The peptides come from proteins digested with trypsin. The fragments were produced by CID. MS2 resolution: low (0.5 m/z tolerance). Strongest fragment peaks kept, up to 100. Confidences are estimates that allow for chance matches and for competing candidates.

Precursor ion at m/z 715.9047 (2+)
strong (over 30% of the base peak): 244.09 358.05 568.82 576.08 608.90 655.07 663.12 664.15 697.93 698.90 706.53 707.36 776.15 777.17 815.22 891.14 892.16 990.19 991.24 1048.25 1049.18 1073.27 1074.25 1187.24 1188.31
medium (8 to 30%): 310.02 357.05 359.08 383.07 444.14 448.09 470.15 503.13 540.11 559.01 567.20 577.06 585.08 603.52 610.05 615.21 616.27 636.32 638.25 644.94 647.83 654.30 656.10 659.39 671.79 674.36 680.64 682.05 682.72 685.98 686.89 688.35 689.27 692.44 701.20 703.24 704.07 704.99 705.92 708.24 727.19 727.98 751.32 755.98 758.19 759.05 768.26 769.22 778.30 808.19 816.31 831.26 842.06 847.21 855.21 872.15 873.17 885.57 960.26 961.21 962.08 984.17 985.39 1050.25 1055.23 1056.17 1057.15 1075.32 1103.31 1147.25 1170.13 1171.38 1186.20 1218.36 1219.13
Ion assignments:
y2	244.09
y3	358.05
y5	576.08
y6	663.12
y7	776.15
y8	847.21
y9	961.21
y10	1048.25
y11	1147.25
y12	1218.36
b4	383.07
b5	470.15
b7	655.07
b8	768.26
b9	855.21
b11	1073.27
b12	1187.24
y5-NH3	559.01
b6-NH3	567.20
precursor-H2O^2+	706.53
y3 isotope	359.08
b7 isotope	656.10
y6 isotope	664.15
b8 isotope	769.22
y9 isotope	962.08
y10 isotope	1049.18
b11 isotope	1074.25
b12 isotope	1188.31
Match: VLAVSNAISFANPK
Match probability: 99%
Could also be: none close
Elemental formula: C65H107N17O19; Theoretical neutral mass: 1429.7929 Da; Bonds covered: 10 of 13; Observed mass: 1429.795 Da; Order not shown by the fragments: V1-L2, F10-A11, P13-K14